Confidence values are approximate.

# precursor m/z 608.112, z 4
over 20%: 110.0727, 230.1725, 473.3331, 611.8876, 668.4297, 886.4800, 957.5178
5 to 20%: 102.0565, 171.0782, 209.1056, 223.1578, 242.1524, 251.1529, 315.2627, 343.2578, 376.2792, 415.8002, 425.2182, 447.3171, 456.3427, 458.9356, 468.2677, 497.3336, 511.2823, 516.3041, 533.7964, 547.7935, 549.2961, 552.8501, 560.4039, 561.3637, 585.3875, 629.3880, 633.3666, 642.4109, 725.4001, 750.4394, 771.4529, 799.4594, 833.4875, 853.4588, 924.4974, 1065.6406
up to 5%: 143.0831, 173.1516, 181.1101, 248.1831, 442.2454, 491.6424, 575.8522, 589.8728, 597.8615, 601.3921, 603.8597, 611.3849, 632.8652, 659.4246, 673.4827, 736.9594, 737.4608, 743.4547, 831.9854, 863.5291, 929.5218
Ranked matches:
- [TMT6plex]-LLEGEDAHLTQYK[TMT6plex]PK[TMT6plex] (prob. 0.99)
PTMs: a TMT 6/10/11-plex tag on the N-terminus, a TMT 6/10/11-plex tag on K13 and a TMT 6/10/11-plex tag on K15
Theoretical neutral mass: 2428.3934 Da
Intensity explained: 71%
Cleavages seen: 14 of 14
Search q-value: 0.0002
Interpreted peaks: 102.0565: immonium E | 110.0727: immonium H | 181.1101: int. AH-CO | 209.1056: int. AH | 223.1578: int. HL-CO | 230.1725: whole tag | 251.1529: int. HL | 315.2627: a1+ | 343.2578: b1+ | 376.2792: y1+ | 415.8002: y3++ | 456.3427: b2+ | 473.3331: y2+ | 491.6424: y8+++ | 497.3336: y4++ | 547.7935: b8++ | 552.8501: y5-NH3++ | 561.3637: y5++ | 585.3875: b3+ | 603.8597: parent-NH3++++ | 611.8876: y6++ | 642.4109: b4+ | 659.4246: y7-H2O++ | 668.4297: y7++ | 736.9594: y8++ | 737.4608: y8++ isotope | 743.4547: a5+ | 750.4394: int. TQYK[TMT6plex] | 771.4529: b5+ | 886.4800: b6+ | 929.5218: a7+ | 957.5178: b7+

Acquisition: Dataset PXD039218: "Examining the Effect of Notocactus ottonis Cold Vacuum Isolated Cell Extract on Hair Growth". Conditions of this sample: organism: Mus musculus; material: skin; treatment: vehicle (propylene glycol, ethanol, water); time: 1 week; fraction: 4. Digest: trypsin. Spectra were acquired by HCD fragmentation; the instrument was Q Exactive.